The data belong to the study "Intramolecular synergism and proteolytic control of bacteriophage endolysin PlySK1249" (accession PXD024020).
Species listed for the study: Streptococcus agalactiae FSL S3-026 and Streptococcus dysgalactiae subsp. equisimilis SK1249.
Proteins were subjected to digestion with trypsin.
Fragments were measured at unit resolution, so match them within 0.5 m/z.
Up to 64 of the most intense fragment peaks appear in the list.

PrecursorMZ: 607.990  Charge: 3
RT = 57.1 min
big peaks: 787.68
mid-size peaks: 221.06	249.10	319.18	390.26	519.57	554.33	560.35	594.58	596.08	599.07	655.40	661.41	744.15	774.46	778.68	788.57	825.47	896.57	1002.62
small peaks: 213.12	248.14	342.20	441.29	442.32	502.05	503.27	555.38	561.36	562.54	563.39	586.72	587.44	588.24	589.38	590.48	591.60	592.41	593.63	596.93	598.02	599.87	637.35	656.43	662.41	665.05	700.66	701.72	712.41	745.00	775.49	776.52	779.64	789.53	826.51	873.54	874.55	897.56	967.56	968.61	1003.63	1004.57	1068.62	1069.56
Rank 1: TFSSAQAAQLTYVIGHK
Probability correct: 90%
Close rivals: nothing close
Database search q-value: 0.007 | Neutral mass: 1820.948 Da | Order not shown by the fragments: T1-F2, Q6-L10, T11-K17
Peak annotations: 787.68 [y15++], 778.68 [y15-H2O++], 744.15 [y14++], 249.10 [b2], 221.06 [a2], 665.05 [y12++], 700.66 [y13++], 503.27 [b10++]